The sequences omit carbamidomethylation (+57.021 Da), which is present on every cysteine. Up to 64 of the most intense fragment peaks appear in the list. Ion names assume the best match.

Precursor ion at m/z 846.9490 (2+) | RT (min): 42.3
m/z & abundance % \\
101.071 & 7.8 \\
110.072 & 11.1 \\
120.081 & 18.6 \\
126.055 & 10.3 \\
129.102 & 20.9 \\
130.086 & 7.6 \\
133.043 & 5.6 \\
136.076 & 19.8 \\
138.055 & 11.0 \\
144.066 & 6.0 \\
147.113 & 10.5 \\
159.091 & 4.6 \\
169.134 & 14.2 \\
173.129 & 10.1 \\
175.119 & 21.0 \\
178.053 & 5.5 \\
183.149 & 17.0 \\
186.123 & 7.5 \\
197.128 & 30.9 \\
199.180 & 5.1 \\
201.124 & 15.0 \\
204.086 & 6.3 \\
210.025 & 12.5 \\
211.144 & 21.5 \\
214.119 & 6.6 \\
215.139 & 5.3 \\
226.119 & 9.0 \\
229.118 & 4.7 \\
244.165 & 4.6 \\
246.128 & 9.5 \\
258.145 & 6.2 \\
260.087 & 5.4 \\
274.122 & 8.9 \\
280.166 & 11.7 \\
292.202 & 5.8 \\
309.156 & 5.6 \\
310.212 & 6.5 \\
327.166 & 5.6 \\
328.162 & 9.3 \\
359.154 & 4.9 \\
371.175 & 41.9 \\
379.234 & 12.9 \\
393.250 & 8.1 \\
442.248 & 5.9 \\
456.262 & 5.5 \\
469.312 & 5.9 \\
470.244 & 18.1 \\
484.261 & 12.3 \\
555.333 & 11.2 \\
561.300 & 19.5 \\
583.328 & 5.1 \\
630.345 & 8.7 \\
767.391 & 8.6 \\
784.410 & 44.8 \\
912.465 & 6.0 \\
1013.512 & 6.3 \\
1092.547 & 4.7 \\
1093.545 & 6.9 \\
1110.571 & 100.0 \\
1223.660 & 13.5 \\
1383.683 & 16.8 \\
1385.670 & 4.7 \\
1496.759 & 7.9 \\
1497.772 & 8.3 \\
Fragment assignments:
ion	m/z
immonium Q	101.071
immonium C(cam)	133.043
immonium W	159.091
a2	169.134
y1	175.119
internal-PI-CO	183.149
b2	197.128
internal-PI	211.144
internal-QP	226.119
internal-IC-CO	246.128
internal-IC	274.122
b3-H2O	292.202
internal-PTQ-H2O	309.156
b3	310.212
internal-PTQ	327.166
internal-PIC	371.175
a4	442.248
b4	470.244
internal-PICL	484.261
a5	555.333
b5	583.328
y7-NH3	767.391
y7	784.410
y8	912.465
y9	1013.512
y10-H2O	1092.547
y10-NH3	1093.545
y10	1110.571
y11	1223.660
y12	1383.683
y13	1496.759
y13 isotope	1497.772
Sequence: VPICLPTQPGPATWR
How sure: 99%
Other contenders: none
Theoretical neutral mass: 1691.8817 Da
Precursor error: +1.0 ppm
Matched intensity: 62%
Source protein: Serine protease 55 (PRSS55, Q6UWB4)
Species: Homo sapiens
Neutral mass: 1691.883 Da

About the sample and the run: Sample source (organism): Homo sapiens. The digest was prepared with trypsin. Fragmentation was carried out by HCD.